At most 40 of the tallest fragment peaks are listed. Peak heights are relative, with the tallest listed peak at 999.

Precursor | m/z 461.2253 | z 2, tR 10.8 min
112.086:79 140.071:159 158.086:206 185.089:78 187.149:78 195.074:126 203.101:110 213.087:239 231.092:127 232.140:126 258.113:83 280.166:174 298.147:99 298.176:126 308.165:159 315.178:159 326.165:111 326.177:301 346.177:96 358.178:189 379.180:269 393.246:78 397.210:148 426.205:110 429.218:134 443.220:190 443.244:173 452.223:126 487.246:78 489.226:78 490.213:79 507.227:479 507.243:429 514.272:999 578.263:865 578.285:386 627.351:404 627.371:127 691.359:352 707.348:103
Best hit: ETIAQM(+15.99)GR
Estimated confidence: 99%
Bond coverage: 5 of 7; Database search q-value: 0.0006; Order not fixed by the main ion series: E1-T2, G7-R8
Ions assigned: {"112.086": "R-NH3 immonium", "203.101": "a2", "213.087": "b2-H2O", "231.092": "b2", "232.140": "y2", "326.177": "b3-H2O", "346.177": "y6^2", "379.180": "y3", "397.210": "b4-H2O", "452.223": "precursor-H2O^2", "490.213": "y4-NH3", "507.227": "y4", "514.272": "y5-CH4SO", "578.263": "y5", "627.351": "y6-CH4SO", "691.359": "y6"}

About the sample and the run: Experimental condition: organism: Mycobacterium bovis BCG; medium: Sauton medium; extract: SDS-PAGE gel band, in-gel trypsin digest. The protease here was trypsin. Spectra from TripleTOF 5600.